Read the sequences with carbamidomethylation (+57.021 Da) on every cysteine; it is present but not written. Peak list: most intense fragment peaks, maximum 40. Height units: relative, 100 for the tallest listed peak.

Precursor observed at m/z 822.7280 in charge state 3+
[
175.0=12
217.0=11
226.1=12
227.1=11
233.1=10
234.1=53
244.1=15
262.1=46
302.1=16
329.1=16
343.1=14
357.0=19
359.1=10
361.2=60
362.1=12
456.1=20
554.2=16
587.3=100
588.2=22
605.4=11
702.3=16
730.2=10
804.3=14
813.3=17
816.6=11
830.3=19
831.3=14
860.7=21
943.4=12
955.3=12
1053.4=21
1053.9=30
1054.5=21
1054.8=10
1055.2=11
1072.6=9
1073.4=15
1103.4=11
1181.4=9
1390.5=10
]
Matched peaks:
y1	175.0
y5	587.3
y6	702.3
y7	830.3
y8	943.4
y9	1072.6
y16++	955.3
y18++	1053.9
y19++	1103.4
b2	262.1
b3	361.2
y3-NH3	359.1
y7-NH3	813.3
b2-H2O	244.1
a2	234.1
b3 13C	362.1
y5 13C	588.2
Peptide call: NFVPVNDKYSMVELQDPNSNR (prob. 0.90)
Mods: none
Calculated monoisotopic mass: 2465.1645 Da
Mass error: -1.0 ppm
Backbone bonds with an ion: 9 of 20
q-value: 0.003
Taxon: Homo sapiens
Neutral mass: 2465.162 Da
Peptide ends: one end was not made by the enzyme
Residues whose order the peaks leave open: N1-F2, P4-V5, N6-V12, P17-N20

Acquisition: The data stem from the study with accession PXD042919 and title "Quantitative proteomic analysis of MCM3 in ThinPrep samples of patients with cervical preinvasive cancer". The origin of the sample is Homo sapiens. Conditions of this sample: material: cervical cytology cells (ThinPrep liquid-based sample); method: Orbitrap Fusion Lumos, DDA. Cleavage enzyme: trypsin. Expect fragment mass errors of up to 0.5 m/z.